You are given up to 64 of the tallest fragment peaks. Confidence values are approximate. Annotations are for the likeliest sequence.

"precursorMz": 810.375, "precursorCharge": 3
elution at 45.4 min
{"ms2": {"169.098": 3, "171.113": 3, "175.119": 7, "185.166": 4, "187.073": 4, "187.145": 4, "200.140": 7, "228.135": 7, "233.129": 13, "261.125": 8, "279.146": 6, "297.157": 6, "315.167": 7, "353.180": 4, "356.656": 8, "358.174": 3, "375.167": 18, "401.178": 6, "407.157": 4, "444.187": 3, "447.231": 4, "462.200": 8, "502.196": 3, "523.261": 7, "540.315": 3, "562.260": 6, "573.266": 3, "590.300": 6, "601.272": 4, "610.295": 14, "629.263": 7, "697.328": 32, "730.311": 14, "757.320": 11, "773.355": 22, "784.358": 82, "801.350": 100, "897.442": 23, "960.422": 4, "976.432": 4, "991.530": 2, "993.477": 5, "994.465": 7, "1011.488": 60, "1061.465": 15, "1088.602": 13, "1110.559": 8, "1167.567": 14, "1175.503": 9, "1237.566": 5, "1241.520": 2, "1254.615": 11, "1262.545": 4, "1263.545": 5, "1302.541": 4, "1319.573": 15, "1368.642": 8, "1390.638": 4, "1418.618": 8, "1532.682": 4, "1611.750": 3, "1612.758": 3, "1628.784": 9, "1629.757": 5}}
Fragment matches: y1 175.119, y4 523.261, y5 610.295, y6 697.328, y7 784.358, y8 897.442, y9 1011.488, y10 1110.559, y11 1167.567, y12 1254.615, y13 1368.642, y15 1628.784, b3 401.178, b5 629.263, b6 730.311, b7 801.350, b9 1061.465, b10 1175.503, b11 1262.545, b12 1319.573, b13 1418.618, b14 1532.682, y9-18 993.477, y9-17 994.465, y12-17 1237.566, y15-17 1611.750, b6-18^2+ 356.656, b12-17 1302.541, a5 601.272, a7 773.355, a13 1390.638, internal AP 169.098, internal NL-28 200.140, internal NL 228.135, internal PY-28 233.129, internal PY 261.125, internal NLS-18 297.157, internal NLS 315.167, internal NSGV 358.174, internal PYN 375.167, internal PYNS 462.200, b11 isotope 1263.545, y15-17 isotope 1612.758
Interpretation: REDNNTAPYNSGVNLSSSSNFR
Reliability: secure
PTMs: none; Bonds covered: 15 of 21; Taxon: Plasmodium falciparum

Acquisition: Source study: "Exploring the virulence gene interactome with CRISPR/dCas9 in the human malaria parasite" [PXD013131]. Taxonomy: Plasmodium falciparum 3D7. Experimental condition: strain: 3D7. The proteins had been digested by trypsin. For these measurements the instrument was Q Exactive HF-X and fragmentation was done by HCD.